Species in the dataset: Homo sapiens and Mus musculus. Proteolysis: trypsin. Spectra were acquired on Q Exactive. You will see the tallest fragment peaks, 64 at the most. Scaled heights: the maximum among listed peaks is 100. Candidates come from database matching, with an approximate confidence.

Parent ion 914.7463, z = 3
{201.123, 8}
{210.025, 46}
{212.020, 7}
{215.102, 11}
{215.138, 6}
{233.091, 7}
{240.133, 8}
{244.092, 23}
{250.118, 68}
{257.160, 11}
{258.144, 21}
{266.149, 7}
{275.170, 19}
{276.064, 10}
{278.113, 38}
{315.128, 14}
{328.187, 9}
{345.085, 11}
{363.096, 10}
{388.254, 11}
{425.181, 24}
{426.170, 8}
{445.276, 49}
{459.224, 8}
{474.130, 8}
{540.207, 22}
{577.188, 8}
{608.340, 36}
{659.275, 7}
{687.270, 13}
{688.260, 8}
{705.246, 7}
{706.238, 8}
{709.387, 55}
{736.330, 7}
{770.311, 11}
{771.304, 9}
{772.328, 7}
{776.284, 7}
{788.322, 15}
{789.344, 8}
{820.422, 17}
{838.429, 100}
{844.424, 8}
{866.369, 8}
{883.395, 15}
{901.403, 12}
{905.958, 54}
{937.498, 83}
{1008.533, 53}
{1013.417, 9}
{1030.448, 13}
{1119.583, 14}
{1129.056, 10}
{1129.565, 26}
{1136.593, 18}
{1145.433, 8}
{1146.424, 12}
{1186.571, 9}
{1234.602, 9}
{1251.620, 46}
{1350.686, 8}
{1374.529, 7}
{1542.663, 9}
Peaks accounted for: 275.170 [y2], 388.254 [y3], 445.276 [y4], 608.340 [y5], 709.387 [y6], 838.429 [y7], 937.498 [y8], 1008.533 [y9], 1136.593 [y10], 1251.620 [y11], 1350.686 [y12], 278.113 [b2], 425.181 [b3], 540.207 [b4], 687.270 [b5], 788.322 [b6], 901.403 [b7], 1030.448 [b8], 257.160 [y2-H2O], 258.144 [y2-NH3], 820.422 [y7-H2O], 1234.602 [y11-NH3], 770.311 [b6-H2O], 883.395 [b7-H2O], 1013.417 [b8-NH3], 1374.529 [b11-H2O], 250.118 [a2], 215.102 [VD internal], 215.138 [TL internal], 244.092 [DQ internal], 276.064 [C(+57.02)D internal], 315.128 [DQA internal], 345.085 [C(+57.02)DS-H2O internal], 363.096 [C(+57.02)DS internal]
Call: NYFDFTLEC(+57.02)DSVDQAVETYGLQK 0.99
Modifications: carbamidomethylation on C9; Precursor mass error: +0.1 ppm; Source protein: Clustered mitochondria protein homolog (Cluh, Q5SW19); Organism: Mus musculus; Residues whose order the peaks leave open: N1-Y2, C9-S11, Q22-K23